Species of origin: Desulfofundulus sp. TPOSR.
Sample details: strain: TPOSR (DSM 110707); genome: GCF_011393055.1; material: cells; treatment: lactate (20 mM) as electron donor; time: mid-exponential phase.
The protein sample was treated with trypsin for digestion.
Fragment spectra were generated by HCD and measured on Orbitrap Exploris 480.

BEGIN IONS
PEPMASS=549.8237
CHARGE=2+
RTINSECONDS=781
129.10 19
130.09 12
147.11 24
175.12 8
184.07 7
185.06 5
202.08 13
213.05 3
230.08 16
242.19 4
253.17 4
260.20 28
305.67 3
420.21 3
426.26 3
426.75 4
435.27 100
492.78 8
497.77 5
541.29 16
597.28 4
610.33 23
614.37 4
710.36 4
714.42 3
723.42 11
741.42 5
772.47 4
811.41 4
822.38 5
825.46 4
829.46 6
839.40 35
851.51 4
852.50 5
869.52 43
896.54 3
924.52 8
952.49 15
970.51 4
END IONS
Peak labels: 175.12 (y1), 253.17 (b2-NH3), 714.42 (y6), 825.46 (b7), 829.46 (y7), 896.54 (a8), 924.52 (b8)
Best match: LRDQLQAVR
Match confidence: 90%
Competing matches: -
Modified residues: none
Formula: C46H83N17O14
Monoisotopic mass: 1097.6305 Da
Precursor mass error: +2.1 ppm
Explained intensity: 8%
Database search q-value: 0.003
Measured neutral mass: 1097.633 Da
Probable second peptide in the scan: NDPNRIELK/2 at m/z 549.80, with 147.11 (y1), 230.08 (b2), 260.20 (y2), 597.28 (b5), 710.36 (b6), 772.47 (y6), 839.40 (b7), 869.52 (y7), 952.49 (b8)